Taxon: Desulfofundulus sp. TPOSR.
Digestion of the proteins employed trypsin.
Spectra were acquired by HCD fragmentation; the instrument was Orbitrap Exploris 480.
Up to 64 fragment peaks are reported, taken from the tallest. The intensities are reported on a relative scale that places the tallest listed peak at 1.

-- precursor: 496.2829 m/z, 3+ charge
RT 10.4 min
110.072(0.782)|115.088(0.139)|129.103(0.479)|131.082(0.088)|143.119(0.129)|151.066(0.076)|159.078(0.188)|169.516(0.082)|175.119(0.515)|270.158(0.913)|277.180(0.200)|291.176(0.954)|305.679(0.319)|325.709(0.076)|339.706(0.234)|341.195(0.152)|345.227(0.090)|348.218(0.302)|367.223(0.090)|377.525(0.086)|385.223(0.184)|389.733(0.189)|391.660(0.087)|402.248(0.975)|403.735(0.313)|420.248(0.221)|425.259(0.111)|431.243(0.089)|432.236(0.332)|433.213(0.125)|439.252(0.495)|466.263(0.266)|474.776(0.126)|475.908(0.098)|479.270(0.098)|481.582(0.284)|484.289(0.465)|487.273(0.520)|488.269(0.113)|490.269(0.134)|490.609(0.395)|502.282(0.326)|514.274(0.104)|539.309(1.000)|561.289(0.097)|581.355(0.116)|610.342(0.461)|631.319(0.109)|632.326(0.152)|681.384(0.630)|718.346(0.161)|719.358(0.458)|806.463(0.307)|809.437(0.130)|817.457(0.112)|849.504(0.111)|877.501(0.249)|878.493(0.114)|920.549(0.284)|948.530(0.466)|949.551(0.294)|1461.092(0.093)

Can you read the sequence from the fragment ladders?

A neutral mass of 1485.827 Da follows from the precursor at m/z 496.2829 with charge 3+.

y ions, from the C-terminus, starting at water plus a proton (19.018):
y1 175.119: +156.101 = R
y3 345.227: +170.108 = a gap that could be A + V, or G + L/I
y4 402.248: +57.021 = G
y5 539.309: +137.061 = H
y6 610.342: +71.033 = A
y7 681.384: +71.042 = A
y8 809.437: +128.053 = Q
Remaining mass between the last y ion and MH+: 677.40 = an open gap

With a proton (1.007) as the starting point, the b ladder from the N-terminus reads:
b? 385.223: +384.216 = an open gap
b? 484.289: +99.066 = V
b? 581.355: +97.066 = P
b? 806.463: +225.108 = a gap that could be P + Q
b? 877.501: +71.038 = A
b? 948.530: +71.029 = A

The complement of y 809.437 lies 97.05 from b 581.355: P

Combined: <gap 384.216>VPPQAAHG<gap 170.108>R. These steps give only the mass of each gap.

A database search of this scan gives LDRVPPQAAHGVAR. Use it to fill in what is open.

- LDR: calculated 384.212, observed 384.216
- VA: calculated 170.106, observed 170.108
Whole peptide: calculated 1485.816 Da, measured 1485.827.

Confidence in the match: secure, 99%
Interpreted peaks:
110.072: Imm-H
175.119: y1
270.158: y5++
291.176: b5++
305.679: y6++
339.706: b6++
341.195: y7++
345.227: y3
385.223: b3
402.248: y4
403.735: b7++
420.248: y12+++
439.252: b8++
466.263: b9-NH3++
474.776: b9++
484.289: b4
490.269: prec-H2O+++
490.609: prec-NH3+++
502.282: y10++
539.309: y5
581.355: b5
610.342: y6
681.384: y7
806.463: b7
809.437: y8
849.504: a8
877.501: b8
948.530: b9